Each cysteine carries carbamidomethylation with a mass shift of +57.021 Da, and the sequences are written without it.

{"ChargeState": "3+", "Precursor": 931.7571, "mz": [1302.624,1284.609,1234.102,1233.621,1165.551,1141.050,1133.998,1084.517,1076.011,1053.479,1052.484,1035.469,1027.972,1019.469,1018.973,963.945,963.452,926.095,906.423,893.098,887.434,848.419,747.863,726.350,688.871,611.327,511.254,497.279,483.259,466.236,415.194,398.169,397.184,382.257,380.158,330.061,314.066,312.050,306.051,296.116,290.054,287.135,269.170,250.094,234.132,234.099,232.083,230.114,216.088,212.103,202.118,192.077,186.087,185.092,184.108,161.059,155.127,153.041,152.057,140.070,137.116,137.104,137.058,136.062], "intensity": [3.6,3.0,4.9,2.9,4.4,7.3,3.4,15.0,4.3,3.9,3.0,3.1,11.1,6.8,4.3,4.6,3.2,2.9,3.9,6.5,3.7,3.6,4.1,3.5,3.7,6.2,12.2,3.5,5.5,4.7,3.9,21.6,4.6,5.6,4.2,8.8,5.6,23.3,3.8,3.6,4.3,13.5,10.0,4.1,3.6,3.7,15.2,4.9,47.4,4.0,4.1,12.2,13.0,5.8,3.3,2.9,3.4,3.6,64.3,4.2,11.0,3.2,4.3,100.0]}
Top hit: QTGQIIEDDQEK(+8)HLS(ph)QEDNDLNK(+8)
Est. probability: 99%
Not ruled out: n/a
Modifications: a heavy SILAC label on K12, phosphorylation on S15 and a heavy SILAC label on K23 | Formula: C98[13C]12H178N29[15N]4O49P | Mass error: +0.8 ppm | Matched intensity: 30% | Backbone bonds with an ion: 9 of 22 | From protein: Coiled-coil domain-containing protein 82 (CCDC82, Q8N4S0) | Location: 140-162 | Protein's organism: Homo sapiens | Measured neutral mass: 2792.249 Da
What each peak is:
155.13 y1+
269.17 y2+
382.26 y3+
497.28 y4+
611.33 y5+
726.35 y6+
230.11 b2+
287.14 b3+
415.19 b4+
137.12 y1-H2O+
1052.48 y9-H3PO4+
1165.55 y10-H3PO4+
1302.62 y11-H3PO4+
848.42 y14-H3PO4++
963.45 y16-H3PO4++
1027.97 y17-H3PO4++
1084.52 y18-H3PO4++
1141.05 y19-H3PO4++
212.10 b2-H2O+
397.18 b4-H2O+
398.17 b4-NH3+
511.25 b5-NH3+
202.12 a2+
926.10 prec-NH3+++
963.95 y16-H3PO4++ isotope
1053.48 y9-H3PO4+ isotope

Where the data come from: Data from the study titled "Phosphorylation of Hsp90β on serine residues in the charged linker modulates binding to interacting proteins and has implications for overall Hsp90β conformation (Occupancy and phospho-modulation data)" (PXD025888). The sample is from Homo sapiens. Acquisition was done on Orbitrap Fusion.